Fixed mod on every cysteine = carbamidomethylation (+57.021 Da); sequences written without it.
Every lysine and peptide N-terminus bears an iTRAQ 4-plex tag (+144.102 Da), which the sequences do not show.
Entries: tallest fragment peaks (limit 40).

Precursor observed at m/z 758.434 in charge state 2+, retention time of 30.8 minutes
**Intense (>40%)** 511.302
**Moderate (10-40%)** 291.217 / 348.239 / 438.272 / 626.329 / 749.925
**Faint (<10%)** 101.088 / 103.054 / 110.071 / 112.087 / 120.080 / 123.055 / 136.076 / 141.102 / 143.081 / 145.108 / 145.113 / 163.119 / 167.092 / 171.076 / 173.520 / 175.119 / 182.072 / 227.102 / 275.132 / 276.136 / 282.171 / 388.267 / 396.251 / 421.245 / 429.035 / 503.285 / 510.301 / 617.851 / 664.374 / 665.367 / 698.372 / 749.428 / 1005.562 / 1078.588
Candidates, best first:
#1 HRPELIDYGK, 99%
PTMs: only the fixed ones
Chemical formula: C63[13C]6H110N18[15N]2O18
Calculated monoisotopic mass: 1514.8449 Da
Matched intensity: 74%
Bonds covered: 7 of 9
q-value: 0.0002
Stretches of unproven order: P3-E4
Peak annotations: 110.071 is imm(H), 112.087 is imm(R-NH3), 136.076 is imm(Y), 227.102 is internal-PE, 282.171 is b(1)+, 291.217 is y(1)+, 348.239 is y(2)+, 421.245 is b(2)-NH3+, 438.272 is b(2)+, 503.285 is b(7)++, 511.302 is y(3)+, 617.851 is y(9)++, 626.329 is y(4)+, 664.374 is b(4)+, 749.428 is prec-H2O++, 749.925 is prec-NH3++, 1005.562 is b(7)+, 1078.588 is y(8)+

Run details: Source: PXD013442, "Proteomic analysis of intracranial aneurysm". The material is from Homo sapiens. The study examines the proteomic basis of intracranial aneurysm formation, rupture and subsequent cerebral vasospasm. Pooled brain vessel tissue and serum from three patient subgroups with intracranial aneurysm and a control group without cerebrovascular disorder were compared by iTRAQ labelling, with each run holding all four groups. Conditions of this sample: material: brain vessel tissue; groups in itraq mix: control and three intracranial aneurysm subgroups (pooled). Protease used: trypsin. Instrument and fragmentation method: LTQ Orbitrap, HCD.